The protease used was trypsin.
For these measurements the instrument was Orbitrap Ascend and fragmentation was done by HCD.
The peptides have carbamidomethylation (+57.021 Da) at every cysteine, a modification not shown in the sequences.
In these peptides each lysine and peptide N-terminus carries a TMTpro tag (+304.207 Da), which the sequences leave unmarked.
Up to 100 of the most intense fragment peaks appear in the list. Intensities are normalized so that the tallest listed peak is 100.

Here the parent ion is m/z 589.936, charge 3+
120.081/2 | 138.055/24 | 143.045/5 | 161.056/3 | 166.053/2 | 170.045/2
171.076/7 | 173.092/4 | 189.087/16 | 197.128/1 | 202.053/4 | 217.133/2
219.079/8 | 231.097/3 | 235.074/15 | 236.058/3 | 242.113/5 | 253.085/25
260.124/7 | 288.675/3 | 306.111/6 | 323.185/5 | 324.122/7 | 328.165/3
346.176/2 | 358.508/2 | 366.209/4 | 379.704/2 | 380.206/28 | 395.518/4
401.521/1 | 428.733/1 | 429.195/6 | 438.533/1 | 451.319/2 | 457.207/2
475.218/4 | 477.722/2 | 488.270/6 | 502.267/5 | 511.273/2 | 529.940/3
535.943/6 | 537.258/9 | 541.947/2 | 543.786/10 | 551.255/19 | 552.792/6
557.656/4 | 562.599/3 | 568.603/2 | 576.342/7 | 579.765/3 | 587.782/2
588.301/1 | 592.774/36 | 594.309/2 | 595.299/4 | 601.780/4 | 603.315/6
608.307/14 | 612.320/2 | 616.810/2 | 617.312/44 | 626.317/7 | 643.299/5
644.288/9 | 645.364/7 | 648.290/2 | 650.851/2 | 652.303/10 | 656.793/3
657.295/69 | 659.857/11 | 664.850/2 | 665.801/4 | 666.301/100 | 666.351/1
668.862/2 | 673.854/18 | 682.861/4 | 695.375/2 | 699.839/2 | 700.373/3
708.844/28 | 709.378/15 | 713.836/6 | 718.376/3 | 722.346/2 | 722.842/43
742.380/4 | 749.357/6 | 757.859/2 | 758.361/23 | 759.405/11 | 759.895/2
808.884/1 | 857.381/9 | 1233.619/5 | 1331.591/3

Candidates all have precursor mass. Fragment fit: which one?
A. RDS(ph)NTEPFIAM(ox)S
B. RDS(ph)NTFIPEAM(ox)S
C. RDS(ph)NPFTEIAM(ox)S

Choice C, RDS(ph)NPFTEIAM(ox)S.

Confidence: very high, 99%
Fragment matches:
120.081 Imm-F
189.087 y_2-CH4SO
219.079 internal AM(ox)
231.097 internal TE
235.074 y_2-H2O
253.085 y_2
260.124 y_3-CH4SO
288.675 b_2²⁺
306.111 y_3-H2O
323.185 b_3-H3PO4²⁺
324.122 y_3
328.165 internal PFT-H2O
346.176 internal PFT
380.206 b_4-H3PO4²⁺
428.733 b_5-H3PO4²⁺
429.195 b_4²⁺
475.218 internal PFTE
477.722 b_5²⁺
502.267 b_6-H3PO4²⁺
551.255 b_6²⁺
552.792 b_7-H3PO4²⁺
568.603 precursor-CH4SO³⁺
576.342 b_2
588.301 internal PFTEI
592.774 b_7-H2O²⁺
601.780 b_7²⁺
617.312 b_8-H3PO4²⁺
645.364 b_3-H3PO4
657.295 b_8-H2O²⁺
666.301 b_8²⁺
673.854 b_9-H3PO4²⁺
709.378 b_10-H3PO4²⁺
713.836 b_9-H2O²⁺
722.842 b_9²⁺
749.357 b_10-H2O²⁺
758.361 b_10²⁺
759.405 b_4-H3PO4
857.381 b_4
1233.619 b_8-H3PO4
1331.591 b_8